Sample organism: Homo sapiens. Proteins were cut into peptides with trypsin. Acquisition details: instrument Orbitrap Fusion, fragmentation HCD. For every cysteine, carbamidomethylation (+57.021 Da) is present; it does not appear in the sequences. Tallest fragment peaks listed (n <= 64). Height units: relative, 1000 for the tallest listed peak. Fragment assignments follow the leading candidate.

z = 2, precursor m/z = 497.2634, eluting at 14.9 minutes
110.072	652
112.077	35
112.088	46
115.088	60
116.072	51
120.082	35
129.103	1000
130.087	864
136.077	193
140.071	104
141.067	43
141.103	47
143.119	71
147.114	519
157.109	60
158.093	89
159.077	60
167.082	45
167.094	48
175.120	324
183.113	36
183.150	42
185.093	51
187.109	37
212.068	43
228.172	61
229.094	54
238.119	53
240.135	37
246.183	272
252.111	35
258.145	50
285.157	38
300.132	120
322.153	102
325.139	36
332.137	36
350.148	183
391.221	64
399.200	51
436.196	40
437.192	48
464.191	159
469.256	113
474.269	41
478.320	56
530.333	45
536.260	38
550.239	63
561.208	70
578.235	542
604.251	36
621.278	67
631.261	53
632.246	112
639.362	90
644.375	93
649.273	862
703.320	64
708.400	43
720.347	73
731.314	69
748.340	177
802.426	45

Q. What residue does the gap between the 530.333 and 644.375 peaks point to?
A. The peaks are 114.042 apart, matching asparagine (N) with residue mass 114.043.

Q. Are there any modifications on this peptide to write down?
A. Yes, record cyclisation to pyroglutamate on the N-terminus.

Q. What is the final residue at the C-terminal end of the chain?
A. The residue is lysine (K).

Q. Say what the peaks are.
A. 110.07: immonium H, 129.10: y1-H2O, 130.09: y1-NH3, 147.11: y1, 185.09: a2, 228.17: y2-H2O, 229.09: int(NN), 246.18: y2, 252.11: int(HN), 285.16: int(NAV), 300.13: int(NNA), 322.15: a3, 325.14: b6 2+, 332.14: b3-H2O, 350.15: b3, 391.22: y7 2+, 399.20: int(NNAV), 436.20: a4, 437.19: int(HNNA), 464.19: b4, 530.33: y5, 550.24: a5, 561.21: b5-NH3, 578.24: b5, 621.28: a6, 631.26: b6-H2O, 632.25: b6-NH3, 644.38: y6, 649.27: b6, 720.35: a7, 731.31: b7-NH3, 748.34: b7

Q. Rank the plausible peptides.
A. [Gln->pyro-Glu]-QTHNNAVVK
Conf.: confident

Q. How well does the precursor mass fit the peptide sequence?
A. Using the theoretical m/z of 497.2592, one obtains an error of +8.3 ppm.

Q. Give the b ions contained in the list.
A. b3, b4, b5, b6 and b7.

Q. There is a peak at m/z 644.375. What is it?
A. The peak at m/z 644.375 is assigned to y6, which represents the last 6 residues (NNAVVK), charge 1+.